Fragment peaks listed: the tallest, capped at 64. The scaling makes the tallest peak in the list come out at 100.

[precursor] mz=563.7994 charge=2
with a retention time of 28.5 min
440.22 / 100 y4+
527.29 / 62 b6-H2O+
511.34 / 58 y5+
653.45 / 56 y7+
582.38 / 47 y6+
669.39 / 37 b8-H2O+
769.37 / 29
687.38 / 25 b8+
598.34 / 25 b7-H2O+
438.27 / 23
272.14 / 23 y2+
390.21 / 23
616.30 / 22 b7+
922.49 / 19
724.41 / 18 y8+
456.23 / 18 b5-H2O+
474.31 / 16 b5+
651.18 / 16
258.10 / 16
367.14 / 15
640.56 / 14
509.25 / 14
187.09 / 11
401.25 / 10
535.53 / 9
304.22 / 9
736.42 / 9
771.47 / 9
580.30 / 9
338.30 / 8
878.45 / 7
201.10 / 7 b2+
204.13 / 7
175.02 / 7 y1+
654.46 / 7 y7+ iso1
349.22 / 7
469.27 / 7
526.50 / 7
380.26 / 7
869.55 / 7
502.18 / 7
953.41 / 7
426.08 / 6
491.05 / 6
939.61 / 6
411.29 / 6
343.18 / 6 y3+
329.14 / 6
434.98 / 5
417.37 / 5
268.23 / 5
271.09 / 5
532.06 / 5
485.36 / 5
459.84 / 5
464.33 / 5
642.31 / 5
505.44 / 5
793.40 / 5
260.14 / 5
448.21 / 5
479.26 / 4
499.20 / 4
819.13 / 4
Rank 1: EATTAAAAPAPR - confident
Chemical formula: C47H79N15O17; Calculated monoisotopic mass: 1125.5778 Da; Matched intensity: 56%; Cleavages seen: 9 of 11; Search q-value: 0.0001; Precursor neutral mass: 1125.584 Da

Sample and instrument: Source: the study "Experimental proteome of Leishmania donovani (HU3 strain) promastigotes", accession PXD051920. Sampled organism(s): Leishmania donovani. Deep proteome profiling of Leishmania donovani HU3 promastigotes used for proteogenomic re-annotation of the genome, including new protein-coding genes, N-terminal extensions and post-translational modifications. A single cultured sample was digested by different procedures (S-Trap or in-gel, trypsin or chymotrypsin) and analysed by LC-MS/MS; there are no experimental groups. Conditions of this sample: strain: HU3; material: promastigote cells; time: mid-logarithmic growth phase; medium: RPMI with 10% fetal bovine serum and hemin. The proteins underwent trypsin digestion. Acquisition was done on LTQ Orbitrap Velos. Fragment m/z values are accurate only to about 0.5.